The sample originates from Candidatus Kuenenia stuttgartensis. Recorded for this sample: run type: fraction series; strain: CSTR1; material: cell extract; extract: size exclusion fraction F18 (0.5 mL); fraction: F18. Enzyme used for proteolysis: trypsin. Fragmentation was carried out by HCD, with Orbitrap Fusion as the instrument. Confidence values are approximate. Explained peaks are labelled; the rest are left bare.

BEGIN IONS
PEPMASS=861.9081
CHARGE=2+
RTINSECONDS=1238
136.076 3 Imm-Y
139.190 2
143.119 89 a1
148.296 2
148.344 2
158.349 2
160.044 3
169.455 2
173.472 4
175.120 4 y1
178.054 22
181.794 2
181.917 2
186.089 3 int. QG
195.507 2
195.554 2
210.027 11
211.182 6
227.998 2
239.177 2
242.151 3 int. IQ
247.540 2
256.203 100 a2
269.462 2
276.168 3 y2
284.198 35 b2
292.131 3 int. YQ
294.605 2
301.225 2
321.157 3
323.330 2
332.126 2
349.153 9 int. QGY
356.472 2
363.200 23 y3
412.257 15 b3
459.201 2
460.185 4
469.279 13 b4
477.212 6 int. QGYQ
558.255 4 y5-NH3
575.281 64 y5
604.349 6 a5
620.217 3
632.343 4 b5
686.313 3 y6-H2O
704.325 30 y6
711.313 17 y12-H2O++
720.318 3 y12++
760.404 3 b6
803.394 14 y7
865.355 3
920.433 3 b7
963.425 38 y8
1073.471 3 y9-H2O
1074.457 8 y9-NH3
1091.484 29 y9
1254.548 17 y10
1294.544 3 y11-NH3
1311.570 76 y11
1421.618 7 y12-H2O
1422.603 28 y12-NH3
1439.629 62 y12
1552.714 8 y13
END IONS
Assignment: [Carbamidomethyl]-IIQGYQC[Carbamidomethyl]VEPDSTR
How sure: leaning